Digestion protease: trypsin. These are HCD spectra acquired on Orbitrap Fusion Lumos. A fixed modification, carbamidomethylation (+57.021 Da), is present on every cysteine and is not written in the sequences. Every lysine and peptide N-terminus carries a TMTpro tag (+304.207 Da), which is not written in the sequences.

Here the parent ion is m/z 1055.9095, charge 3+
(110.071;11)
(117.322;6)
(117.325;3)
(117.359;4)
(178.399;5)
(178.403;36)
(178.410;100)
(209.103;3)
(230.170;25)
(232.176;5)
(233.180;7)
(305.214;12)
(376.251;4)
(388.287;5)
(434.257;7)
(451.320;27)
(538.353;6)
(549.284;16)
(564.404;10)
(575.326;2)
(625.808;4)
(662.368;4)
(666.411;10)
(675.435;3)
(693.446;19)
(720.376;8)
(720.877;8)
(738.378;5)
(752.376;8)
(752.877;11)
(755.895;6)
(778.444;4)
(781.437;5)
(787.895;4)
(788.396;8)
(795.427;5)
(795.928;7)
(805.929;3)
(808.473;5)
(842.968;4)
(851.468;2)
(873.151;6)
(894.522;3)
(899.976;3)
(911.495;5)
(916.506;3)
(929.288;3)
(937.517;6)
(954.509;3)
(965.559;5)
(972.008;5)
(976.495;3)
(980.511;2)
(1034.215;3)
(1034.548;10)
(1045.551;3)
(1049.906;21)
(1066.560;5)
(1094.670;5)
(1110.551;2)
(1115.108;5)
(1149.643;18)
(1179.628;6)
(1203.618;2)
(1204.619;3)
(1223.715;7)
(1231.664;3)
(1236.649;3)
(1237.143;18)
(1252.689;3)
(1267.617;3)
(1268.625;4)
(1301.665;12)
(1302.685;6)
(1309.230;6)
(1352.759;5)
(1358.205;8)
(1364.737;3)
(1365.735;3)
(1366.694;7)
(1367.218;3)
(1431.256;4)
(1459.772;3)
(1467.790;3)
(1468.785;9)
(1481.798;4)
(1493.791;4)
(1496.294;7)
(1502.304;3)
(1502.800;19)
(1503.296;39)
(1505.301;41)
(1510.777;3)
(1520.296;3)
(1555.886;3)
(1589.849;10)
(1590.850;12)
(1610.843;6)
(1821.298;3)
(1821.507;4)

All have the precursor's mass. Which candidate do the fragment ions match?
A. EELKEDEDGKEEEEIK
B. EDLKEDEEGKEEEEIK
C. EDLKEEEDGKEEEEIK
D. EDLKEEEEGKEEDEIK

Candidate D.

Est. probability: 0.99
Annotation: intact tag (305.214), b1 (434.257), y1 (451.320), b2 (549.284), y2 (564.404), b3 (662.368), y3-H2O (675.435), y3 (693.446), y8++ (778.444), b8++ (805.929), y4 (808.473), y9++ (842.968), y14+++ (873.151), y15+++ (911.495), y5 (937.517), y11++ (972.008), prec-H2O+++ (1049.906), y6 (1066.560), b4 (1094.670), b11++ (1115.108), b12++ (1179.628), b5 (1223.715), b13++ (1237.143), y13++ (1252.689), b14++ (1301.665), y14++ (1309.230), b6 (1352.759), b15++ (1358.205), b7 (1481.798), y8 (1555.886), b8 (1610.843)